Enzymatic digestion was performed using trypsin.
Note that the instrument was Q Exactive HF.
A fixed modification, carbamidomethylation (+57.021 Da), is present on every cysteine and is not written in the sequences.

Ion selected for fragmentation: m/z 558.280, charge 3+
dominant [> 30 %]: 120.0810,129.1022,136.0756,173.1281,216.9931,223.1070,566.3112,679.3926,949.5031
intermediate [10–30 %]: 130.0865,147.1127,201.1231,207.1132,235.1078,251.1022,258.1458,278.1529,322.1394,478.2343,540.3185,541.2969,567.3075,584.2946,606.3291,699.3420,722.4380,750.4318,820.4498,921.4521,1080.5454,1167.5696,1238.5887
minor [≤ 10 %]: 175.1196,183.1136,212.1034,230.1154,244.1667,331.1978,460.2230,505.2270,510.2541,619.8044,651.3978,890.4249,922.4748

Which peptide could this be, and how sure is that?
ISYAASMETIKEAMK
Probability: 0.99

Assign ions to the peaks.
136.0756: imm Y
129.1022: y1-H2O+
173.1281: a2+
223.1070: SY-CO internal
949.5031: y8+
820.4498: y7+
235.1078: YA internal
147.1127: y1+
1167.5696: y10+
251.1022: SY internal
201.1231: b2+
130.0865: y1-NH3+
478.2343: y4+
207.1132: YA-CO internal
322.1394: SYA internal
584.2946: y10++
606.3291: y5+
258.1458: KE internal
1080.5454: y9+
278.1529: y2+
1238.5887: y11+
212.1034: AAS-H2O internal
460.2230: y4-H2O+
619.8044: y11++
183.1136: b2-H2O+
230.1154: AAS internal

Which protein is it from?
Aminotransferase (IGS65_007805, A0AAX1K1Z3), residues 366 to 380.

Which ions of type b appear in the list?
b2.

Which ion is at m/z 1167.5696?
m/z 1167.5696 is assigned as y10+, that is, the last 10 residues (SMETIKEAMK), charge 1+.